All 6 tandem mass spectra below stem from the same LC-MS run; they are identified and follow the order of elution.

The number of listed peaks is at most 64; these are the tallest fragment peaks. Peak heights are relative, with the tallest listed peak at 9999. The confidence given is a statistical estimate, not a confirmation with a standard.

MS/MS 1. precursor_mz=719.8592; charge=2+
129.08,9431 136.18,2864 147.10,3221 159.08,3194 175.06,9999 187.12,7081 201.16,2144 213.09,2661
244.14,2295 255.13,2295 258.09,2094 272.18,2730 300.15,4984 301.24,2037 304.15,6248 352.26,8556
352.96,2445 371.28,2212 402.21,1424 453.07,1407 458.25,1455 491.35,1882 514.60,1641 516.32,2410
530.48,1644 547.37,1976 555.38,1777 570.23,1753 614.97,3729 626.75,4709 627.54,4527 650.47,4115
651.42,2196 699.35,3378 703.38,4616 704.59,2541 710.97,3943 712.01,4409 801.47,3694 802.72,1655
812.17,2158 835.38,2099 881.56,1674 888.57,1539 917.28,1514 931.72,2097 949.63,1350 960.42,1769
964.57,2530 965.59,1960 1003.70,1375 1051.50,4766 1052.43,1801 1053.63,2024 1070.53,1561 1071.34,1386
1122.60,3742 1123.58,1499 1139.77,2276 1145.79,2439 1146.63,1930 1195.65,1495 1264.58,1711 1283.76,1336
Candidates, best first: {"GELASYDMQLRR": "confident, 99%"}
Fragment matches: 136.18 = Y immonium | 159.08 = a_2 | 175.06 = y_1 | 187.12 = b_2 | 272.18 = a_3 | 300.15 = b_3 | 371.28 = b_4 | 458.25 = b_5 | 491.35 = y_7²⁺ | 555.38 = y_4-NH3 | 570.23 = y_9²⁺ | 626.75 = y_10²⁺ | 703.38 = y_5 | 710.97 = precursor-H2O²⁺ | 1139.77 = y_9 | 1264.58 = b_11

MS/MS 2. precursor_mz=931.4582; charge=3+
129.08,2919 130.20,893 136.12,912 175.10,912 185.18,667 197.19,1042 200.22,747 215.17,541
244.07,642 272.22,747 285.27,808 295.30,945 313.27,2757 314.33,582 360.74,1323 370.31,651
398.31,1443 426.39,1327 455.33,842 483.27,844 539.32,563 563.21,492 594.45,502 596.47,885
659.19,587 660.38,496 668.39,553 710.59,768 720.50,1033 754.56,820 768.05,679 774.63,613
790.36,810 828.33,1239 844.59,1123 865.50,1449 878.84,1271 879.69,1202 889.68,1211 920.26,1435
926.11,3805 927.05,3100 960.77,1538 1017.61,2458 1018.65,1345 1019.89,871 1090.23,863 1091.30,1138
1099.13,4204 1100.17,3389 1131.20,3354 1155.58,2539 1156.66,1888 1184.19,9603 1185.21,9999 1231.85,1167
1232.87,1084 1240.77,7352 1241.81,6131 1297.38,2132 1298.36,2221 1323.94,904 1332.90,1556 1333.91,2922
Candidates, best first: {"KAIIGLYNYAHEMTHGASDREYPR": "confident, 99%"}
Fragment matches: 136.12 = Y immonium | 175.10 = y_1 | 200.22 = b_2 | 272.22 = y_2 | 285.27 = a_3 | 295.30 = b_3-H2O | 313.27 = b_3 | 360.74 = y_5²⁺ | 398.31 = a_4 | 426.39 = b_4 | 455.33 = a_5 | 483.27 = b_5 | 594.45 = y_10²⁺ | 596.47 = b_6 | 710.59 = y_12²⁺ | 720.50 = y_5 | 878.84 = y_15²⁺ | 960.77 = y_16²⁺ | 1017.61 = y_17²⁺ | 1099.13 = y_18²⁺ | 1155.58 = y_19²⁺ | 1184.19 = y_20²⁺ | 1240.77 = y_21²⁺ | 1297.38 = y_22²⁺ | 1332.90 = y_23²⁺

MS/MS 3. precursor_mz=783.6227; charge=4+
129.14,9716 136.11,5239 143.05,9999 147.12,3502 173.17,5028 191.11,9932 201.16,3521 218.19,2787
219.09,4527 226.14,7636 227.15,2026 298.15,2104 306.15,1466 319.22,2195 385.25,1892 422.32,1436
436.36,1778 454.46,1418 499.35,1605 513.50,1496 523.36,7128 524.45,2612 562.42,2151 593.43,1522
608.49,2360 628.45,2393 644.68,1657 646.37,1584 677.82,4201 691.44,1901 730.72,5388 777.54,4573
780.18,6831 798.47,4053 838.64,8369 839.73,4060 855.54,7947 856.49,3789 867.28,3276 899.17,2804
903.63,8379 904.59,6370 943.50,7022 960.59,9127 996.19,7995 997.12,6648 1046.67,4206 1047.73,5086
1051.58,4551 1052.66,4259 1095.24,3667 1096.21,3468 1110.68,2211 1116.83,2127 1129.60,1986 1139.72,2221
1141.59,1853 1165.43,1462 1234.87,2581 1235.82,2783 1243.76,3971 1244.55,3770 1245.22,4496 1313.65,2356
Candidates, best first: {"SMSDPKPLSPTADESSRAPFQYSEGFTAK": "confident, 99%"}
Fragment matches: 129.14 = y_1-H2O | 136.11 = Y immonium | 147.12 = y_1 | 191.11 = a_2 | 218.19 = y_2 | 219.09 = b_2 | 306.15 = b_3 | 319.22 = y_3 | 523.36 = y_5 | 524.45 = y_5 13C | 628.45 = b_6-H2O | 646.37 = b_6 | 730.72 = y_20³⁺ | 798.47 = b_22³⁺ | 838.64 = y_15²⁺ | 943.50 = b_9 | 960.59 = y_17²⁺ | 996.19 = y_18²⁺ | 1046.67 = y_19²⁺ | 1051.58 = b_20²⁺ | 1095.24 = y_20²⁺ | 1129.60 = y_21-H2O²⁺ | 1141.59 = b_11 | 1243.76 = y_23²⁺

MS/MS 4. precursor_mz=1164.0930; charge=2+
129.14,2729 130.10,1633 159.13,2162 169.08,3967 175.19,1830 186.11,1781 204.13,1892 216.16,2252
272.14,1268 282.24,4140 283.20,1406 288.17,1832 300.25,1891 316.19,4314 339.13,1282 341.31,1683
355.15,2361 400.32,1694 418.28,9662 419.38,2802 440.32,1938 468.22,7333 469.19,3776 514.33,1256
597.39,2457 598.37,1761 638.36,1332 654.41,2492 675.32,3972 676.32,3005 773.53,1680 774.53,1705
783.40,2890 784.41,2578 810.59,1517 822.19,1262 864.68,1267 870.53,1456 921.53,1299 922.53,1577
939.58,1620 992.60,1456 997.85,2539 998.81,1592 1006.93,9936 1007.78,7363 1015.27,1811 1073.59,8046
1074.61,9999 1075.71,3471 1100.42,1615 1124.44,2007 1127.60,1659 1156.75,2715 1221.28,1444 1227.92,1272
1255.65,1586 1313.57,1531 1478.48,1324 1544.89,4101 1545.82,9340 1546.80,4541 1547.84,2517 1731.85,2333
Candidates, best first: {"WEPALGEPSSSIPTTVGSLPSSK": "probable, 90%"}
Fragment matches: 129.14 = y_1-H2O | 216.16 = y_2-H2O | 288.17 = a_2 | 316.19 = b_2 | 400.32 = y_4-H2O | 418.28 = y_4 | 419.38 = y_4 13C | 514.33 = y_5-NH3 | 597.39 = b_5 | 654.41 = b_6 | 675.32 = y_7 | 774.53 = y_8 | 783.40 = b_7 | 922.53 = y_19²⁺ | 939.58 = a_9 | 1006.93 = y_21²⁺ | 1073.59 = y_11 | 1255.65 = y_13-H2O | 1544.89 = y_16

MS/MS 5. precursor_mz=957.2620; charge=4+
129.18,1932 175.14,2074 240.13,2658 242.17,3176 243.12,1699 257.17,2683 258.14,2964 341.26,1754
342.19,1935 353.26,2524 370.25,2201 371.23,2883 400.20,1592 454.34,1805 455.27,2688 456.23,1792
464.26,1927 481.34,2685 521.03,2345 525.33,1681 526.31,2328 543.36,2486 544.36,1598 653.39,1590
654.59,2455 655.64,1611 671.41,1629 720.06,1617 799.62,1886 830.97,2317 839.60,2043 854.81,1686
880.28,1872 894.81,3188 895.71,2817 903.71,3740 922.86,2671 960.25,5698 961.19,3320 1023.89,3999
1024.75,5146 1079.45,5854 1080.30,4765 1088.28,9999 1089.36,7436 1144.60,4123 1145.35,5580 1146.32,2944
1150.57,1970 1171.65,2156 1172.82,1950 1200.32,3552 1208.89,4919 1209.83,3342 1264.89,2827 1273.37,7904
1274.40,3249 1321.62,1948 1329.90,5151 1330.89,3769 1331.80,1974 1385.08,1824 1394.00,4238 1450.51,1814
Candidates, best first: {"QETLAQQQLQLEQIQQLQQQLHQQLEEQKLR": "confident, 99%"}
Fragment matches: 175.14 = y_1 | 240.13 = b_2-H2O | 258.14 = b_2 | 341.26 = b_3-H2O | 342.19 = b_3-NH3 | 454.34 = b_4-H2O | 455.27 = b_4-NH3 | 525.33 = b_5-H2O | 526.31 = y_4-H2O or b_5-NH3 | 543.36 = b_5 | 653.39 = b_6-H2O | 671.41 = b_6 | 839.60 = y_13²⁺ | 903.71 = y_14²⁺ | 960.25 = y_15²⁺ | 1023.89 = y_16²⁺ | 1088.28 = y_17²⁺ | 1144.60 = y_18²⁺ | 1150.57 = b_10-H2O | 1171.65 = y_9 | 1172.82 = y_9 13C | 1208.89 = y_19²⁺ | 1273.37 = y_20²⁺ | 1329.90 = y_21²⁺ | 1394.00 = y_22²⁺ | 1450.51 = y_23²⁺

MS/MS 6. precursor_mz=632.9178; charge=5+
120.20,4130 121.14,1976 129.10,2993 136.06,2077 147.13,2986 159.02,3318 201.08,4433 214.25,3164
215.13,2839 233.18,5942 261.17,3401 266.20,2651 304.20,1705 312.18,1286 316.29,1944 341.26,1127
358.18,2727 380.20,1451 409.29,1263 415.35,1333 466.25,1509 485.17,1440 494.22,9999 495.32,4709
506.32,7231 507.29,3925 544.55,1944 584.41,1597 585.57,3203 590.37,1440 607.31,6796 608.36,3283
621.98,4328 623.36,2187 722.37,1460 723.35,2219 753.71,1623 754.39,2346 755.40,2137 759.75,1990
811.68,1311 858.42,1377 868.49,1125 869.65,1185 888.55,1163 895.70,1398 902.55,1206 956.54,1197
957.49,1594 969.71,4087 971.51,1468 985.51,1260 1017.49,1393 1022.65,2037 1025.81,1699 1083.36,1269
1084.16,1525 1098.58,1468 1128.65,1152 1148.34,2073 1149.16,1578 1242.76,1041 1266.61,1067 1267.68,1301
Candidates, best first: {"HQNNIFIEDISDIVEKHTASTFDPYVK": "confident, 99%"}
Fragment matches: 120.20 = F immonium | 129.10 = y_1-H2O | 136.06 = Y immonium | 147.13 = y_1 | 266.20 = b_2 | 304.20 = b_5²⁺ | 380.20 = b_3 | 409.29 = y_3 | 466.25 = a_4 | 494.22 = b_4 | 506.32 = y_4 | 607.31 = b_5 | 608.36 = b_5 13C | 754.39 = b_6 | 956.54 = y_8 | 1025.81 = y_18²⁺ | 1083.36 = y_19²⁺ | 1128.65 = y_10

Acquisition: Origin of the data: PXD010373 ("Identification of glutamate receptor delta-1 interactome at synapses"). The material is from Mus musculus. The sample: strain: Swiss; material: brain synaptic membrane fraction; time: postnatal day 15; extract: immunoprecipitation, on-bead tryptic digest. Digestion protease: trypsin. How were the spectra acquired? On Orbitrap Fusion Lumos, using HCD. MS2 resolution: low (0.5 m/z tolerance).